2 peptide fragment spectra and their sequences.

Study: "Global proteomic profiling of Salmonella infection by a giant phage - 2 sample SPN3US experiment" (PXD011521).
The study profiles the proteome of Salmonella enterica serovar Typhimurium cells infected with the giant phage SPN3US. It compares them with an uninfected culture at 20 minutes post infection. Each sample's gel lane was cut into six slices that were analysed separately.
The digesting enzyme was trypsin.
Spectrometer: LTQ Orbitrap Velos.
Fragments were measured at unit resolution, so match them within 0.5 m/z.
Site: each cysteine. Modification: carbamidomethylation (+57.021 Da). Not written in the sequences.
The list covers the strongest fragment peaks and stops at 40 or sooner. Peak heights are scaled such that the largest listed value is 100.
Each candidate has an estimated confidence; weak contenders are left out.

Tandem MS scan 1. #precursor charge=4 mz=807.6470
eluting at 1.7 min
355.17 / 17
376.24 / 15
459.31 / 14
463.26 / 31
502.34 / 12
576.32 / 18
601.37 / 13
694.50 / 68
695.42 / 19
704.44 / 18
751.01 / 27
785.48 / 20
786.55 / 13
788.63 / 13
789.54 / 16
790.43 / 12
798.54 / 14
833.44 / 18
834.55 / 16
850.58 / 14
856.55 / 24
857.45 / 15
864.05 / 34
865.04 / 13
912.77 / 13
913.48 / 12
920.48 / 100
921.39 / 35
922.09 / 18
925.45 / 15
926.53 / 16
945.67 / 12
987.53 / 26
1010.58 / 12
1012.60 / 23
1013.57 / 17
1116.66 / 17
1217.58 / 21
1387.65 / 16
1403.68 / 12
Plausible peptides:
#1 VVFLPDYNVSVAEM[Oxidation]M[Oxidation]IPAADISEQISTAGK [0.90]
Matched peaks:
y4: 376.24
b4: 459.31
y5: 463.26
y6: 576.32
y14(2+): 694.50
y7: 704.44
y15(2+): 751.01
y8: 833.44
b15(2+): 864.05
y9: 920.48
y9 M+1: 921.39
b10-H2O: 1116.66
y14: 1387.65

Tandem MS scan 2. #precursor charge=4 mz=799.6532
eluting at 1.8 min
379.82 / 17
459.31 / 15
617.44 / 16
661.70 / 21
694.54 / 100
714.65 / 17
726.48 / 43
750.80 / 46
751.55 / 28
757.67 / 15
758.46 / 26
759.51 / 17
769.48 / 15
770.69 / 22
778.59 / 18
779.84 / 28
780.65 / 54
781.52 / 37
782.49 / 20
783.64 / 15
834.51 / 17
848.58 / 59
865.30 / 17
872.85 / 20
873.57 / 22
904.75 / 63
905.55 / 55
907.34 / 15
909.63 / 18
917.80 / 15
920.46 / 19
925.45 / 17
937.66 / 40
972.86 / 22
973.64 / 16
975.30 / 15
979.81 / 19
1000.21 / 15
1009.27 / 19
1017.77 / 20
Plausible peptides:
#1 VVFLPDYCVSAAEMLIPAADISEQISTAGK [0.90]
Matched peaks:
b4: 459.31
y14(2+): 694.54
b13(2+): 726.48
y15(2+): 750.80
b7: 834.51
b15(2+): 848.58
y17(2+): 872.85
b16(2+): 904.75
y9: 920.46
y18(2+): 937.66
y19(2+): 972.86